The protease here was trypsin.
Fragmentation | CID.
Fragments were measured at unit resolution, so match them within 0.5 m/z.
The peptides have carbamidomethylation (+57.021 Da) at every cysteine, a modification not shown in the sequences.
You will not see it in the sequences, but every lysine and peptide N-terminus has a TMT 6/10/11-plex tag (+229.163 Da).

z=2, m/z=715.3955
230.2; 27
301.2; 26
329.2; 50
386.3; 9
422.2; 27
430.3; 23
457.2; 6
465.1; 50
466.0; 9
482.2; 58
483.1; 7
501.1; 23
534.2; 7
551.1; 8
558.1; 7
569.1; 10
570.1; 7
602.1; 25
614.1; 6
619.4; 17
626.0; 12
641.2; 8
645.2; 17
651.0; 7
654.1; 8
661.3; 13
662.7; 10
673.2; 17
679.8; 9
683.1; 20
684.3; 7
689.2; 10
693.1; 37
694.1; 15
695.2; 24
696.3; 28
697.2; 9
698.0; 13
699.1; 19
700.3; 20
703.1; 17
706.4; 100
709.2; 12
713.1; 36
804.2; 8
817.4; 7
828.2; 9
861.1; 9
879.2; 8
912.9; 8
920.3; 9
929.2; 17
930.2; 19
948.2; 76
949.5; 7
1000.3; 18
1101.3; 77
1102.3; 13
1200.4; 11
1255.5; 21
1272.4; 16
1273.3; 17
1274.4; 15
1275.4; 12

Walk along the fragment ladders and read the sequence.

Taking the precursor at m/z 715.3955 with its charge of 2+, we get a neutral mass of 1428.776 Da.

y fragments, read from the C-terminus, starting with one water and one proton (19.018):
y? 482.2: +463.2 = residues not identified by this step
y? 569.1: +86.9 = S
y? 626.0: +56.9 = G
y? 713.1: +87.1 = S
y? 828.2: +115.1 = D
y? 929.2: +101.0 = T
y? 1000.3: +71.1 = A
y? 1101.3: +101.0 = T
Last y ion to whole peptide (MH+): 328.5 = V with the terminal +229.16

We read the b series from the N-terminus, starting from a proton (1.007):
b1 329.2: +328.2 = V with the terminal +229.16
b3 501.1: +171.9 = tentatively A + T, or D + G, order unknown
b4 602.1: +101.0 = T
b6 804.2: +202.1 = tentatively A + M, or D + S, or T + T, order unknown
b8 948.2: +144.0 = tentatively G + S, order unknown
b? 1255.5: +307.3 = tentatively C(+57.02) + F, or C(+57.02) + M(+15.99), order unknown
Going from the last b ion to the whole peptide (MH+ minus water): 156.3 = R

Sequence with mass gaps: VTATDSGS<gap 307.3>R.

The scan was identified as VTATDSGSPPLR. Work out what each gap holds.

307.3 Da is PPL, whose residues add up to 307.190.
The whole peptide comes to 1428.778 Da, against 1428.776 measured.

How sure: 0.99
Ions assigned: 482.2 y4 | 569.1 y5 | 626.0 y6 | 713.1 y7 | 828.2 y8 | 929.2 y9 | 1000.3 y10 | 1101.3 y11 | 329.2 b1 | 501.1 b3 | 602.1 b4 | 804.2 b6 | 948.2 b8 | 1255.5 b11 | 695.2 y7-H2O | 699.1 b5-H2O | 930.2 b8-H2O | 689.2 a5 | 465.1 y9++ or y4-NH3 | 706.4 prec-H2O++ | 1102.3 y11 M+1